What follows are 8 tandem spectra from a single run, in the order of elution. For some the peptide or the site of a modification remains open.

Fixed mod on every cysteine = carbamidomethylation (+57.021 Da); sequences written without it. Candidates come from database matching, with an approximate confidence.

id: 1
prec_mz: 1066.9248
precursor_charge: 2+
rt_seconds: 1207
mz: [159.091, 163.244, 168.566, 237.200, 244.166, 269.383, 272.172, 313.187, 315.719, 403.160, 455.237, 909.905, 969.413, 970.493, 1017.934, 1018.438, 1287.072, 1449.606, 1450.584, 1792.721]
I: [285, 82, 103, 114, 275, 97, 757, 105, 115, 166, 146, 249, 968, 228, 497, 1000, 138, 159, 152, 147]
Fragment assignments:
159.09,immonium W
244.17,y2
313.19,y3-H3PO4
403.16,b3
909.91,y18-H3PO4^2+
1017.93,precursor-H3PO4^2+
1018.44,precursor-H3PO4^2+ isotope
1449.61,b14
What it could be:
1. TDWSSGDASRPSSDSADS[Phospho]PK: 80%
2. TDWSSGDASRPSSDS[Phospho]ADSPK: 5%
The peaks do not settle the modification site.
Species: Mus musculus

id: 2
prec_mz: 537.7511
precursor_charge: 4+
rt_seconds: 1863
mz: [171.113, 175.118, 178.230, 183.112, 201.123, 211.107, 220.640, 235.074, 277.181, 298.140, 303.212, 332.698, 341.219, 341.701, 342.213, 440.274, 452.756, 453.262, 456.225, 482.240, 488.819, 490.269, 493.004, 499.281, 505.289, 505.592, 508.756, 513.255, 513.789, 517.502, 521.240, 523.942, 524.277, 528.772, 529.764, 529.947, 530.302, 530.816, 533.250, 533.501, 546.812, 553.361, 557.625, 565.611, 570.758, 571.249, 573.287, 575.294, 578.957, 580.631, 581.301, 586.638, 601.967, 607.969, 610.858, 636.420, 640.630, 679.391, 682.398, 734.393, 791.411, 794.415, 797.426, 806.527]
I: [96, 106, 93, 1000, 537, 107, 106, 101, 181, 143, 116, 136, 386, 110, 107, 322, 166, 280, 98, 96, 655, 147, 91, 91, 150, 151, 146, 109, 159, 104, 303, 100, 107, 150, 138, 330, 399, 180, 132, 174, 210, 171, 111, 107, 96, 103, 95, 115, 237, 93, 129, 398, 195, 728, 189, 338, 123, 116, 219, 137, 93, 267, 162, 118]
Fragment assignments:
201.12,a2
211.11,b2-H2O
220.64,y3^2+
277.18,y4^2+
298.14,b3-H2O
303.21,y2
332.70,y5-H2O^2+
341.70,y5^2+
440.27,y3
490.27,y8-H3PO4^2+
513.26,precursor-H3PO4^4+
533.25,precursor-H2O^4+
533.50,precursor-NH3^4+
546.81,y9-H3PO4^2+
553.36,y4
570.76,b10-H3PO4^2+
610.86,y10-H3PO4^2+
640.63,y15^3+
679.39,y11-H3PO4^2+
682.40,y5
794.42,y13-H3PO4^2+
797.43,y6
What it could be:
1. EVSM[Oxidation]DDHKLS[Phospho]LDELHRK: 99%
Mass error: +1.6 ppm
Species: Mus musculus

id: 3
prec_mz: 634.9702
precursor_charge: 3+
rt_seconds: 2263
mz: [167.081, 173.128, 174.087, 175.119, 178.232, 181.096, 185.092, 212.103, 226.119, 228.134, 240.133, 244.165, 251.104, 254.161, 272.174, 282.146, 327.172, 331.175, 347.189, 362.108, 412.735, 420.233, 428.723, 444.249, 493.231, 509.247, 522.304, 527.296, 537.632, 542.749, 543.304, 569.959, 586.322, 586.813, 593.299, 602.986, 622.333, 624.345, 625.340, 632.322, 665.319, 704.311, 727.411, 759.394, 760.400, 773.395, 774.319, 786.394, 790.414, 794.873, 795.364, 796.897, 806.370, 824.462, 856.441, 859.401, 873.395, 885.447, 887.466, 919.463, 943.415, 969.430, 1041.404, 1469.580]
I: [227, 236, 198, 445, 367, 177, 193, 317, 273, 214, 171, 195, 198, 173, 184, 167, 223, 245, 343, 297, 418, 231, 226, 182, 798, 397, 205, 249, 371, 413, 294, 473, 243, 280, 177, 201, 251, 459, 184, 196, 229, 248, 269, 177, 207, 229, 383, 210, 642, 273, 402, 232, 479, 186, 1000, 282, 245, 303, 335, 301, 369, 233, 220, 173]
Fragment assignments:
174.09,a2
175.12,y1
428.72,y7^2+
509.25,y4
622.33,y5
665.32,y11^2+
759.39,y6
794.87,y14^2+
856.44,y7
What it could be:
1. NSITSATDEQPHIGNYR: 90%
Mass error: +1.1 ppm
Species: Mus musculus

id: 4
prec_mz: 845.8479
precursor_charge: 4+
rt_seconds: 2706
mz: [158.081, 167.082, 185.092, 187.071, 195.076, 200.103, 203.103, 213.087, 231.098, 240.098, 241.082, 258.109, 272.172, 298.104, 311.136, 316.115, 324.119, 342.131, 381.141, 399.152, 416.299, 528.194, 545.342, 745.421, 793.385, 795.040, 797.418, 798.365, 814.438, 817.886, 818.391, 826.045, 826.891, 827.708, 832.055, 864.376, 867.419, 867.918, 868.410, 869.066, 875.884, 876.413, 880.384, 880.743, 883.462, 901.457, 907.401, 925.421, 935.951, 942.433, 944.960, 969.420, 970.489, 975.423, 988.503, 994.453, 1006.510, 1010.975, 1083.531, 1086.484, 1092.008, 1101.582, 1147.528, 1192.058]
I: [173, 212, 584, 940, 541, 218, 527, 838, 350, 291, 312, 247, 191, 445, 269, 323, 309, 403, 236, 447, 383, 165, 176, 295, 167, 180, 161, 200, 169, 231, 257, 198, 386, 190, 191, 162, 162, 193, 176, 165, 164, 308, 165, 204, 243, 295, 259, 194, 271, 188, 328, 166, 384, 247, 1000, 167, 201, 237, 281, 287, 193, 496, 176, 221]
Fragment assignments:
203.10,a2
213.09,b2-H2O
231.10,b2
298.10,int. EGE-H2O
316.12,int. EGE
342.13,b3-H2O
399.15,b4-H2O
416.30,y3
528.19,b5-H2O
545.34,y4
745.42,y6
814.44,y7-H3PO4
875.88,y15-H3PO4^2+
925.42,y16-H3PO4^2+
988.50,y9-H3PO4
1086.48,y9
1101.58,y10-H3PO4
What it could be:
1. ETEGEEQAQYMHVGS[Phospho]CQHLSSS[Phospho]AEELRK: 65%
2. ETEGEEQAQYMHVGS[Phospho]CQHLSS[Phospho]SAEELRK: 15%
3. ETEGEEQAQYMHVGS[Phospho]CQHLS[Phospho]SSAEELRK: 10%
The peaks do not settle the modification site.
Species: Mus musculus

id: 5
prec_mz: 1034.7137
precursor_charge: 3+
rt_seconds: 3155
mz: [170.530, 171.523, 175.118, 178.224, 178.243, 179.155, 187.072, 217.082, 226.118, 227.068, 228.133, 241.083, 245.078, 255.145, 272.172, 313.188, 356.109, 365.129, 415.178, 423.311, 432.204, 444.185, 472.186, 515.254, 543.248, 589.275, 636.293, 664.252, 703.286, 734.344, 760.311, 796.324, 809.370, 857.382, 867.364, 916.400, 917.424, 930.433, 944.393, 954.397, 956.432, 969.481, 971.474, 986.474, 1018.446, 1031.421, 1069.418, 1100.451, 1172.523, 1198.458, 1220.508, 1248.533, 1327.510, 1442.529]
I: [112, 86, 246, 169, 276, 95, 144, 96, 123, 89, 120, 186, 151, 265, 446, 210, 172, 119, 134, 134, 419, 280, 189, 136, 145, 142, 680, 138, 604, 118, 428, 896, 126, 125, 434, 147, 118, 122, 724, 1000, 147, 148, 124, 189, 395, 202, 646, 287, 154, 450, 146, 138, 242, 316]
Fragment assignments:
175.12,y1
187.07,int. GE
217.08,int. ED-CO
227.07,int. ED-H2O
245.08,int. ED
255.15,y2-NH3
272.17,y2
365.13,int. CGF
415.18,y3-NH3
432.20,y3
444.19,b4
515.25,a5
543.25,b5
636.29,y5
664.25,y11^2+
703.29,b6
760.31,b7
796.32,y6
867.36,y7
916.40,a9
944.39,b9
954.40,y8
1031.42,b10
1069.42,y9
1100.45,b11-H3PO4
1198.46,y10
1327.51,y11
1442.53,y12
What it could be:
1. DGDRVCGPSSS[Phospho]FGEEDEEDSACGFCPR: 90%
2. DGDRVCGPSS[Phospho]SFGEEDEEDSACGFCPR: 10%
The peaks do not settle the modification site.
Mass error: +2.6 ppm
Species: Mus musculus

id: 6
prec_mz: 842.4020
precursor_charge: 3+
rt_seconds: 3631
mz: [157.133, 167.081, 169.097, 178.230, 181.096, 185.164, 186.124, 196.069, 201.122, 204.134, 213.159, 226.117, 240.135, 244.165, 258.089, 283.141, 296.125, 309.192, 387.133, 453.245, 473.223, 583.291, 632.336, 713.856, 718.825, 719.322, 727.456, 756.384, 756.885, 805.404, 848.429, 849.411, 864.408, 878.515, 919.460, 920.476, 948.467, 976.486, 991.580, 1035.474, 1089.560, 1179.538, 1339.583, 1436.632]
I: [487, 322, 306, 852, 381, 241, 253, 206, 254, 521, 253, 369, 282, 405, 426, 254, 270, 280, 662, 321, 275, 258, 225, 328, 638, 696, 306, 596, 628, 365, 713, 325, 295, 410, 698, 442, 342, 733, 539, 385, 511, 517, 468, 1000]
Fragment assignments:
157.13,a2
186.12,y2-H2O
204.13,y2
387.13,int. PCE
718.83,y12^2+
719.32,y12^2+ isotope
848.43,y7
878.52,b9-H3PO4
919.46,y8
976.49,b9
991.58,b10-H3PO4
1089.56,b10
1179.54,y10
1339.58,y11
1436.63,y12
What it could be:
1. ALGS[Phospho]PTKQLLPCEMACNEKLGK: 80%
2. ALGSPT[Phospho]KQLLPCEMACNEKLGK: 10%
The peaks do not settle the modification site.
Species: Mus musculus

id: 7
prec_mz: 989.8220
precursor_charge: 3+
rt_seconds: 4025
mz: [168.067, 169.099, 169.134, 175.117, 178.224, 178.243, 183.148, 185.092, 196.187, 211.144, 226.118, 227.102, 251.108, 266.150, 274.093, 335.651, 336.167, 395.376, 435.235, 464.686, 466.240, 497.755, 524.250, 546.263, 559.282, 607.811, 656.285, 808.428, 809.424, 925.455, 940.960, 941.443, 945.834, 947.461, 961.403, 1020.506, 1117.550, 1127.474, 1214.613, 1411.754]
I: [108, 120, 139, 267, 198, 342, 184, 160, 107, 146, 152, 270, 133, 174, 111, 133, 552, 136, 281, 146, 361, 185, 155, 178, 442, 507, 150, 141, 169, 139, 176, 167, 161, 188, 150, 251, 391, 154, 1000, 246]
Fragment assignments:
175.12,y1
183.15,a2
185.09,int. SP
211.14,b2
266.15,int. PPA
466.24,y4
559.28,y10^2+
607.81,y11^2+
808.43,y7
1020.51,y9
1117.55,y10
1214.61,y11
What it could be:
1. LPPASTPTSPSSPGLS[Phospho]PVPPPDKVDGFSR: 55%
2. LPPASTPTSPSS[Phospho]PGLSPVPPPDKVDGFSR: 10%
3. LPPASTPTS[Phospho]PSSPGLSPVPPPDKVDGFSR: 10%
4. LPPAST[Phospho]PTSPSSPGLSPVPPPDKVDGFSR: 5%
The peaks do not settle the modification site.

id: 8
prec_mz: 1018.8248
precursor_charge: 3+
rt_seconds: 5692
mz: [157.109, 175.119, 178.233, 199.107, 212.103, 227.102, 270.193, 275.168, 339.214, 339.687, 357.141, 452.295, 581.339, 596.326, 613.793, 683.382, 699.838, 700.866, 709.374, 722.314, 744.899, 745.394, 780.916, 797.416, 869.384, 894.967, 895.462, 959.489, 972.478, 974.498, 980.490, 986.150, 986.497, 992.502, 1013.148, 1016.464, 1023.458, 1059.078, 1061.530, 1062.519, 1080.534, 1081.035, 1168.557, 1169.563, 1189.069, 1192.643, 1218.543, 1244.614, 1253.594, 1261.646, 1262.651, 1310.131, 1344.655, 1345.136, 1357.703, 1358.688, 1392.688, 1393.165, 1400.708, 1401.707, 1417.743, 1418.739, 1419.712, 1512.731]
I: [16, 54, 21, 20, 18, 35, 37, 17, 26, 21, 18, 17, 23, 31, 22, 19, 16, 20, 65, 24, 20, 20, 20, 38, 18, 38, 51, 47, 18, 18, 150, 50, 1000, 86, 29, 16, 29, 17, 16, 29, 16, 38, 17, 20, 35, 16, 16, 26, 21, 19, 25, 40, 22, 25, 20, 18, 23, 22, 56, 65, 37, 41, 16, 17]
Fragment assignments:
157.11,y1-H2O
175.12,y1
270.19,b2
275.17,y4^2+
339.21,b3-H3PO4
339.69,y5^2+
452.30,b4-H3PO4
581.34,b5-H3PO4
596.33,y10^2+
700.87,y12-NH3^2+
709.37,y12^2+
744.90,y13^2+
745.39,y13^2+ isotope
797.42,b7-H3PO4
894.97,y17^2+
895.46,y17^2+ isotope
959.49,y18^2+
974.50,y8-NH3
986.15,precursor-H3PO4^3+
1013.15,precursor-NH3^3+
1023.46,b9
1061.53,y9-NH3
1080.53,y21^2+
1081.04,y21^2+ isotope
1168.56,b11-H3PO4
1169.56,b11-H3PO4 isotope
1189.07,b23^2+
1253.59,b24^2+
1393.17,y26^2+
1400.71,y12-NH3
1401.71,y12-NH3 isotope
1417.74,y12
1418.74,y12 isotope
What it could be:
1. RLS[Phospho]LESEGANEGATAAPELSALEEAFRR: 95%
Mass error: +2.3 ppm
Species: Mus musculus

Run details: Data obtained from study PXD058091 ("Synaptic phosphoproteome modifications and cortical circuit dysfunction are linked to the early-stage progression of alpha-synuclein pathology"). Source species: Mus musculus. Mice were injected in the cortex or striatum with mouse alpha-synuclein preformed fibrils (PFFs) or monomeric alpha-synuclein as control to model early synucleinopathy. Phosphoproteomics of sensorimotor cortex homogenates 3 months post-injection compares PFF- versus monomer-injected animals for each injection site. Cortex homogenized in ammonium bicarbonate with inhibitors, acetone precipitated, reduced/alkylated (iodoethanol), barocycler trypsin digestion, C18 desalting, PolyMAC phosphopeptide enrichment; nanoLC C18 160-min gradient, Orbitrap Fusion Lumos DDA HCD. Sample conditions: strain: C57; material: sensorimotor cortex homogenate; treatment: monomeric alpha-synuclein (control); time: 3 months post-injection; extract: phosphopeptide enrichment (PolyMAC). For digestion, trypsin was used. Mass spectrometer: Orbitrap Fusion Lumos. Fragmentation method: HCD.